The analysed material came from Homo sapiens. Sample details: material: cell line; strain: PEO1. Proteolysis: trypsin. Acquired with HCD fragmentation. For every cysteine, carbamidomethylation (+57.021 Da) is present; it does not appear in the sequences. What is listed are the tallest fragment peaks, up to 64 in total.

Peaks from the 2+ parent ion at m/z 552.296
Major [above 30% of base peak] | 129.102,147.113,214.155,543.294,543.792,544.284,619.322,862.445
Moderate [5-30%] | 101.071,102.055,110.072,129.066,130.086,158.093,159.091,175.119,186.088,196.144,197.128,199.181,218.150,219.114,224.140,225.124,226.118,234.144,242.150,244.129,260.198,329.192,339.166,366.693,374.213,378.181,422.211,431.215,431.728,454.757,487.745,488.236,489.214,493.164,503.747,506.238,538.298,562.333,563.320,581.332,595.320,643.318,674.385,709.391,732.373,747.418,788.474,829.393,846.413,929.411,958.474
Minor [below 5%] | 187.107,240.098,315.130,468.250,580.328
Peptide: QIDKIQCAK (firm)
Backbone bonds with an ion: 7 of 8
Precursor neutral mass: 1102.577 Da
Order taken from the database: Q1-I2
Assigned peaks: 101.071 a1; 129.102 y1-H2O; 130.086 y1-NH3; 147.113 y1; 214.155 a2; 218.150 y2; 224.140 b2-H2O; 225.124 b2-NH3; 242.150 b2; 244.129 int DK; 339.166 b3-H2O; 374.213 y6++; 378.181 y3; 431.728 y7++; 468.250 b4-NH3; 489.214 y4-NH3; 506.238 y4; 543.294 parent-H2O++; 543.792 parent-H2O++ 13C; 581.332 b5-NH3; 619.322 y5; 709.391 b6-NH3; 747.418 y6; 862.445 y7